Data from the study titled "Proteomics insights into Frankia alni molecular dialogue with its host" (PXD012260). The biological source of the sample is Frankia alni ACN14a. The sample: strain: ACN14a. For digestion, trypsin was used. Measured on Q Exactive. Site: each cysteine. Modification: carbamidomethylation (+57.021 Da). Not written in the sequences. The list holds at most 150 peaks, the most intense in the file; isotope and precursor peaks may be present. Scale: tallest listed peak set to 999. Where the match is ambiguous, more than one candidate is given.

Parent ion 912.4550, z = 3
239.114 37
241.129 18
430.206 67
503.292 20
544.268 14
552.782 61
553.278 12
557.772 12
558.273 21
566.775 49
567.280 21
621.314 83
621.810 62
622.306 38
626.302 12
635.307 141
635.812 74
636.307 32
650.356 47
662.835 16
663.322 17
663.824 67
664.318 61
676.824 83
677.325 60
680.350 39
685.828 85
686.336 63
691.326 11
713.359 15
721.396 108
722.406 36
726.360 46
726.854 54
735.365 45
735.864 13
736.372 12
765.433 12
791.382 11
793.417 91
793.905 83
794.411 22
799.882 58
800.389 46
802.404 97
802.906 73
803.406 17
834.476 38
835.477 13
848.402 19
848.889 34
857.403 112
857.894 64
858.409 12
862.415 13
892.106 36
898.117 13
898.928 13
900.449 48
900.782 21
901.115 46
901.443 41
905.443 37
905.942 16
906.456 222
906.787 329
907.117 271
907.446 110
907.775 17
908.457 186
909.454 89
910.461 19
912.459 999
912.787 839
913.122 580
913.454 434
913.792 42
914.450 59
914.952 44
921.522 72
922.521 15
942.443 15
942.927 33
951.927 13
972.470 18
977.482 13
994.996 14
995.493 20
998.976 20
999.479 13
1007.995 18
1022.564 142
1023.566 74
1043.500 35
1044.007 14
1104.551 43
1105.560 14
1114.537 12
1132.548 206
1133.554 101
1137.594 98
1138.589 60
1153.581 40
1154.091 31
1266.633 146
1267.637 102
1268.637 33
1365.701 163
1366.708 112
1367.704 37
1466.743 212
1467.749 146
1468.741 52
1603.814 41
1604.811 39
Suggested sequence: TRGDLHIDSHHTVEDTSIAFGSALR
Estimated confidence: 99%
Alternatives: nothing close
Mods: none
Chemical formula: C116H183N37O40
Calculated monoisotopic mass: 2734.3423 Da
Precursor error: +0.3 ppm
Share of listed intensity explained: 90%
Cleavages seen: 16 of 24
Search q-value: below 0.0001
Source protein: Imidazoleglycerol-phosphate dehydratase (hisB, Q0RFU8)
Organism: Frankia alni
Neutral mass: 2734.343 Da
Ions assigned: 912.459 (parent+++); 912.787 (parent+++ M+1); 913.122 (parent+++ M+2); 913.454 (parent+++ M+3); 906.787 (parent-H2O+++ M+1); 907.117 (parent-H2O+++ M+2); 906.456 (parent-H2O+++); 1466.743 (y14+); 1132.548 (b10+); 908.457 (b8+); 1365.701 (y13+); 1266.633 (y12+); 1467.749 (y14+ M+1); 1022.564 (y10+); 635.307 (b11++); 857.403 (b15++); 1366.708 (y13+ M+1); 907.446 (parent-H2O+++ M+3); 721.396 (y7+); 1267.637 (y12+ M+1); 1133.554 (b10+ M+1); 1137.594 (y11+); 802.404 (y15++); 793.417 (b7+); 909.454 (b8+ M+1); 685.828 (b12++); 676.824 (b12-H2O++); 793.905 (y15-NH3++); 1023.566 (y10+ M+1); 635.812 (b11++ M+1); 802.906 (y15++ M+1); 921.522 (y9+); 430.206 (b4+); 686.336 (b12++ M+1); 1138.589 (y11+ M+1); 677.325 (b12-H2O++ M+1); 799.882 (b14++); 726.854 (b13-NH3++); 1468.741 (y14+ M+2); 566.775 (b10++); 650.356 (y6+); 800.389 (b14++ M+1); 726.360 (b13-H2O++); 735.365 (b13++); 1104.551 (a10+); 1603.814 (y15+); 1153.581 (y21++); 1604.811 (y15+ M+1); 680.350 (b6+); 834.476 (y8+); 239.114 (int. HT); 1367.704 (y13+ M+2); 905.443 (y17-H2O++); 722.406 (y7+ M+1); 1043.500 (b19++); 848.889 (b15-NH3++); 942.927 (b17-NH3++); 1268.637 (y12+ M+2); 1154.091 (y21++ M+1); 794.411 (y15-NH3++ M+1); 567.280 (b10++ M+1); 558.273 (b10-NH3++); 998.976 (b18-H2O++); 995.493 (b9+); 503.292 (y5+); 910.461 (b8+ M+2); 848.402 (b15-H2O++); 1007.995 (b18++); 241.129 (b2-NH3+); 663.322 (b6-NH3+); 803.406 (y15++ M+2); 905.942 (y17-H2O++ M+1); 922.521 (y9+ M+1); 942.443 (b17-H2O++); 1105.560 (a10+ M+1); 1044.007 (b19++ M+1); 977.482 (b9-H2O+); 999.479 (b18-H2O++ M+1); 862.415 (y16-NH3++); 835.477 (y8+ M+1); 735.864 (b13++ M+1); 898.928 (b16-H2O++); 1114.537 (b10-H2O+); 765.433 (a7+); 736.372 (b13++ M+2); 626.302 (b11-H2O++); 557.772 (b10-H2O++); 791.382 (b14-NH3++)